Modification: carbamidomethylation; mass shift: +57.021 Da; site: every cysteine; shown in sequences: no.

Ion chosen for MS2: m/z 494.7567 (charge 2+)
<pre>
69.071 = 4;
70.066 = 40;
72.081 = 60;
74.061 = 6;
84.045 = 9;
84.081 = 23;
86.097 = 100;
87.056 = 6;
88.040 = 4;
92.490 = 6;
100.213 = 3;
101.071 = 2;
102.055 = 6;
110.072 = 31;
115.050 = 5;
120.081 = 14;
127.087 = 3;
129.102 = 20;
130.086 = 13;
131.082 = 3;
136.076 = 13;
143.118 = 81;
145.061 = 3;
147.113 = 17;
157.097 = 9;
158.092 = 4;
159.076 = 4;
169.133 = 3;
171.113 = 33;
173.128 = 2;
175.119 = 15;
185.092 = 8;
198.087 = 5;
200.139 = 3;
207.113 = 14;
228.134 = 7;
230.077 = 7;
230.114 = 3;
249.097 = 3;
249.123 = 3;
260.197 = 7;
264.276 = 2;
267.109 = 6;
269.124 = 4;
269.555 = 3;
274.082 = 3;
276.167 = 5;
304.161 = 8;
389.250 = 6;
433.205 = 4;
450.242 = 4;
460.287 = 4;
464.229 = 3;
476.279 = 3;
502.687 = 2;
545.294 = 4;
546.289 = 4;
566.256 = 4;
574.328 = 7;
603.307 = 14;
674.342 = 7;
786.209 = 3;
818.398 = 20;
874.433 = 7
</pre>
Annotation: 72.081 -> immonium V, 84.045 -> immonium E-H2O, 86.097 -> immonium L/I, 102.055 -> immonium E, 129.102 -> int VG-CO, 131.082 -> int SA-CO, 143.118 -> a(2), 145.061 -> int GS, 157.097 -> int VG, 158.092 -> y(1)-NH3, 159.076 -> int SA, 171.113 -> b(2), 175.119 -> y(1), 200.139 -> a(3), 228.134 -> b(3), 304.161 -> y(2), 433.205 -> y(3), 546.289 -> y(4), 603.307 -> y(5), 674.342 -> y(6), 818.398 -> y(8)
Peptide matches:
1. AVGSAGLEER | 0.99
Monoisotopic mass: 987.4985 Da | Error: +0.3 ppm | Share of listed intensity explained: 57% | Cleavages seen: 8 of 9 | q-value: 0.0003 | Protein: Cysteine sulfinic acid decarboxylase (CSAD, A0A671XDK7) | Protein positions: 409-418 | Species: Sparus aurata | Neutral mass: 987.499 Da

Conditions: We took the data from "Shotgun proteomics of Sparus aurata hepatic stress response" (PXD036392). Origin (species): Sparus aurata. Sample conditions: material: liver; trial: hypoxia; time: 48 h. Enzyme used for proteolysis: trypsin. Spectra were acquired on Q Exactive.